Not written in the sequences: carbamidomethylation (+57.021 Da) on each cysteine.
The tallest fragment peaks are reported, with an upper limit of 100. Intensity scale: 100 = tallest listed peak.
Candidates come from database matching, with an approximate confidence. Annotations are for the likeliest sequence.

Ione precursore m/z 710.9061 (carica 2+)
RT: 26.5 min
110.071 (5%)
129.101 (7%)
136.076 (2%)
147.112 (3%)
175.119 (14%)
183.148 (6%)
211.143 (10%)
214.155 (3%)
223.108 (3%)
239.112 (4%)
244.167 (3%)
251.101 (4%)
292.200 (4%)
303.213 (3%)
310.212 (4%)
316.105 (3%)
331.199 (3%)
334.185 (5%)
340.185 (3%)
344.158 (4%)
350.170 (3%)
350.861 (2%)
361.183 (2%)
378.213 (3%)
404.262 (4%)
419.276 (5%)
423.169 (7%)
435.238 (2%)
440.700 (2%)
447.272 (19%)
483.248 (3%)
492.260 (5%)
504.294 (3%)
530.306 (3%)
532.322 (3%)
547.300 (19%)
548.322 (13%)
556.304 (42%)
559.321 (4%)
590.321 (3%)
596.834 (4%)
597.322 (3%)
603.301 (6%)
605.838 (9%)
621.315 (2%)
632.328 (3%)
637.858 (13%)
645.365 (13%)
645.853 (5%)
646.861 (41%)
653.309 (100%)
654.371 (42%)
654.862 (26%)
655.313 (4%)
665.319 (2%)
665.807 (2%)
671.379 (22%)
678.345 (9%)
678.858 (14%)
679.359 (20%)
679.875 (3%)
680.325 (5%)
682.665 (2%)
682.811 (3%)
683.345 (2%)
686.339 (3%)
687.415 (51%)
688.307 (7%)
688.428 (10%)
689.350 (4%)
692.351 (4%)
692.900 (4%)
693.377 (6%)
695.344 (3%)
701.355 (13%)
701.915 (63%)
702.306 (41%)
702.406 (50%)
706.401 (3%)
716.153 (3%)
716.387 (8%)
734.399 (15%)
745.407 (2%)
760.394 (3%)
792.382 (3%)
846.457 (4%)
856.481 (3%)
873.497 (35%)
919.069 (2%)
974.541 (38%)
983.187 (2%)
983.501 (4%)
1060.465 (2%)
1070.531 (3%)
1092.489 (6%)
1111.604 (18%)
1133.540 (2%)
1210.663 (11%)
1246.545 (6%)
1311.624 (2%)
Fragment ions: 147.11 = y1; 303.21 = y2; 404.26 = y3; 687.42 = y6; 873.50 = y7; 974.54 = y8; 1111.60 = y9; 556.30 = y9²⁺; 1210.66 = y10; 605.84 = y10²⁺; 654.37 = y11²⁺; 211.14 = b2; 310.21 = b3; 447.27 = b4; 548.32 = b5; 734.40 = b6; 637.86 = b11²⁺; 129.10 = y1-H2O; 547.30 = y9-H2O²⁺; 596.83 = y10-H2O²⁺; 597.32 = y10-NH3²⁺; 645.37 = y11-H2O²⁺; 645.85 = y11-NH3²⁺; 292.20 = b3-H2O; 530.31 = b5-H2O; 716.39 = b6-H2O; 183.15 = a2; 419.28 = a4; 706.40 = a6; 239.11 = int. HT; 334.19 = int. PVH; 435.24 = int. PVHT; 621.32 = int. PVHTW; 110.07 = immonium H
Call: LPVHTWPSVTRK
Confidence in the match: 99%
Precursor mass error: -0.7 ppm | Matched intensity: 42% | Backbone bonds with an ion: 9 of 11

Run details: Sample details: run type: standard. Fragmentation type: HCD. The peptides are synthetic standards.